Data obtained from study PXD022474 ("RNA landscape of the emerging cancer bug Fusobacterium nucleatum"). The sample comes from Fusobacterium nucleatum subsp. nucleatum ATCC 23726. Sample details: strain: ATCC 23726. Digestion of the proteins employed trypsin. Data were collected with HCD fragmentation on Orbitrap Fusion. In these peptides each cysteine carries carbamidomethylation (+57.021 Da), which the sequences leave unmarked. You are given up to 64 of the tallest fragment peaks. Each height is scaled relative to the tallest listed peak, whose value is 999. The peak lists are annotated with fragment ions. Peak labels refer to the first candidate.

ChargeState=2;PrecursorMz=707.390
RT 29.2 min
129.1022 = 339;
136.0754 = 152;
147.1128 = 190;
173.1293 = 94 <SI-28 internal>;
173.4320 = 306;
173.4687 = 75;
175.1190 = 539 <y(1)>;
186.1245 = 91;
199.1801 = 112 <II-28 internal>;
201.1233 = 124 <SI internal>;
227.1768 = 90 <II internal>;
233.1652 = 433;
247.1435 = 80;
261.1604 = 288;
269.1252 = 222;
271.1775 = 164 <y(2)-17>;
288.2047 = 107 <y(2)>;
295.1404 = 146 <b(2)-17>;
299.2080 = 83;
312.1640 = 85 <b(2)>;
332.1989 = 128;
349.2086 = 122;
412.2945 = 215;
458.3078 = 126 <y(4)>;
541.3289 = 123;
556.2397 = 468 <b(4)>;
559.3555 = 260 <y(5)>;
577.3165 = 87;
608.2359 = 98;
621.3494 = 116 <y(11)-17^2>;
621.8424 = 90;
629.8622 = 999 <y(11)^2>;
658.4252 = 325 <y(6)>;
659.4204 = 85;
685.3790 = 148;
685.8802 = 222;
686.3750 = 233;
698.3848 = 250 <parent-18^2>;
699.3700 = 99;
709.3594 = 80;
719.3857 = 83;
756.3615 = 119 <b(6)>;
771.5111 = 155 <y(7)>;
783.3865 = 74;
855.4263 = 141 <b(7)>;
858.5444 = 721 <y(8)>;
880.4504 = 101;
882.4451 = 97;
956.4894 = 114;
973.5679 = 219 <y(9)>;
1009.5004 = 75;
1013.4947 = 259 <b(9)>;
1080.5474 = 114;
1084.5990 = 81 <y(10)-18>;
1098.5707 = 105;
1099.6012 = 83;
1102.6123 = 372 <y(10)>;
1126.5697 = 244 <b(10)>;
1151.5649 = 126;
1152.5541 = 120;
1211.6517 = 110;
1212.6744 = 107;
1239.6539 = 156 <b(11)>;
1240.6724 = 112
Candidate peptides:
- (+26.02)-EREDSIVTGIIR - 80%